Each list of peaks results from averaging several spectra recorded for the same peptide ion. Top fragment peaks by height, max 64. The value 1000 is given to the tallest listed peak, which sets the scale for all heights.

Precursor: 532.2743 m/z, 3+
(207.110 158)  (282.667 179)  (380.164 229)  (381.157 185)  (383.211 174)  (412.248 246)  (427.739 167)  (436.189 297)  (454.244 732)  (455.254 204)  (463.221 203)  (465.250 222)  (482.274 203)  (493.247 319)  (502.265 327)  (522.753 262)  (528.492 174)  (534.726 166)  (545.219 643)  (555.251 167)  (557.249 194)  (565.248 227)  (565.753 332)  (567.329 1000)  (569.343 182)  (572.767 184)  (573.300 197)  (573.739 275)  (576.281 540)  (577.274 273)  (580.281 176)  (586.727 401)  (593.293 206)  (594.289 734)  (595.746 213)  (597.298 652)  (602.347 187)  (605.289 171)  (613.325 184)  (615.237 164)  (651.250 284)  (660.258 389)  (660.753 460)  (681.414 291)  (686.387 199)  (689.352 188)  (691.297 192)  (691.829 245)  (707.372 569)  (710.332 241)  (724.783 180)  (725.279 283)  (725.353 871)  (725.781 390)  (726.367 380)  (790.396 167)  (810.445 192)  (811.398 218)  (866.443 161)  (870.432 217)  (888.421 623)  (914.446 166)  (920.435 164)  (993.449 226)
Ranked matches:
- HGGQLTLYQDAHVR, confident
Backbone bonds with an ion: 7 of 13
Order not fixed by the main ion series: H1-Q4, A11-R14
Fragment ions: y4 = 482.27 | y5 = 597.30 | y6 = 725.35 | y7 = 888.42 | b4 = 380.16 | b5 = 493.25 | b6 = 594.29 | b7 = 707.37 | b8 = 870.43 | b10(2+) = 557.25 | y4-NH3 = 465.25 | y5-NH3 = 580.28 | y7-NH3(2+) = 436.19 | b6-H2O = 576.28 | b6-NH3 = 577.27 | b7-H2O = 689.35 | y6 13C = 726.37

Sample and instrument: The sample was taken from Zea mays. The technique used to fragment the peptides was CID.